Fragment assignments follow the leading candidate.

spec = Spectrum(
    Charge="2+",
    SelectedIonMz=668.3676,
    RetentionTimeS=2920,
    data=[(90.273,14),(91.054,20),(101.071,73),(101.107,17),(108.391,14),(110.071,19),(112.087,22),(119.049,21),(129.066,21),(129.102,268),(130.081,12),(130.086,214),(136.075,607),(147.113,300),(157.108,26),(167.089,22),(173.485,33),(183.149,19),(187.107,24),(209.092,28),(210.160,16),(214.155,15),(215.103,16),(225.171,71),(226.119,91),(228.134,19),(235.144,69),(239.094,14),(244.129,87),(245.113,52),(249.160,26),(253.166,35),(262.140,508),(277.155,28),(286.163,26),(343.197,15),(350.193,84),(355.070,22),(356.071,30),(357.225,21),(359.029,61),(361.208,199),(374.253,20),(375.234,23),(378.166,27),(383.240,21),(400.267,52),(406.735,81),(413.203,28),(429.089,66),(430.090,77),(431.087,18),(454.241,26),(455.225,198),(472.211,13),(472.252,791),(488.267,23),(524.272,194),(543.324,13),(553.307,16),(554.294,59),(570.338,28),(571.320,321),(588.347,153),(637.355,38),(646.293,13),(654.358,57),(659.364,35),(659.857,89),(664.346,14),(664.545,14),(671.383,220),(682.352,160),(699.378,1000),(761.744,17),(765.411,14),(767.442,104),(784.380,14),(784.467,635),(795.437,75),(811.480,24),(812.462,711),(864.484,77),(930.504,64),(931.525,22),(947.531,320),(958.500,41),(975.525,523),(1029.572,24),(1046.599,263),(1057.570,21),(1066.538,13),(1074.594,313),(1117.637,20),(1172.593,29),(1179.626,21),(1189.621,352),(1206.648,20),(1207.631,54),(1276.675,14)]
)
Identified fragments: 147.11 -> y1; 262.14 -> y2; 361.21 -> y3; 524.27 -> y4; 637.36 -> y5; 765.41 -> y6; 864.48 -> y7; 1066.54 -> y9; 1179.63 -> y10; 357.23 -> b3; 472.25 -> b4; 571.32 -> b5; 286.16 -> b5^2; 699.38 -> b6; 350.19 -> b6^2; 812.46 -> b7; 406.74 -> b7^2; 975.53 -> b8; 488.27 -> b8^2; 1074.59 -> b9; 1189.62 -> b10; 129.10 -> y1-H2O; 130.09 -> y1-NH3; 244.13 -> y2-H2O; 245.11 -> y2-NH3; 343.20 -> y3-H2O; 253.17 -> b2-NH3; 454.24 -> b4-H2O; 455.23 -> b4-NH3; 553.31 -> b5-H2O; 554.29 -> b5-NH3; 277.16 -> b5-H2O^2; 682.35 -> b6-NH3; 795.44 -> b7-NH3; 958.50 -> b8-NH3; 1057.57 -> b9-NH3; 1172.59 -> b10-NH3; 543.32 -> a5; 671.38 -> a6; 784.47 -> a7; 947.53 -> a8; 1046.60 -> a9; 659.36 -> p-H2O^2; 659.86 -> p-NH3^2; 187.11 -> int. DV-CO; 215.10 -> int. DV; 228.13 -> int. VQ; 378.17 -> int. YVD; 101.07 -> immonium Q; 101.11 -> immonium K; 112.09 -> immonium R-NH3; 136.08 -> immonium Y
Candidates, best first:
#1 RLSDVQIYVDK (secure, 99%)
Elemental formula: C59H98N16O19
Monoisotopic mass: 1334.7194 Da
Bonds covered: 10 of 10
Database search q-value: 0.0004
From protein: Interferon-induced protein with tetratricopeptide repeats 2 (IFIT2, P09913)
Residues: 109-119
Organism: Homo sapiens
Precursor neutral mass: 1334.721 Da

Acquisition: The sample derives from Homo sapiens. Data were acquired on peptides that had not been treated with a protease. Setup: Orbitrap Fusion, HCD.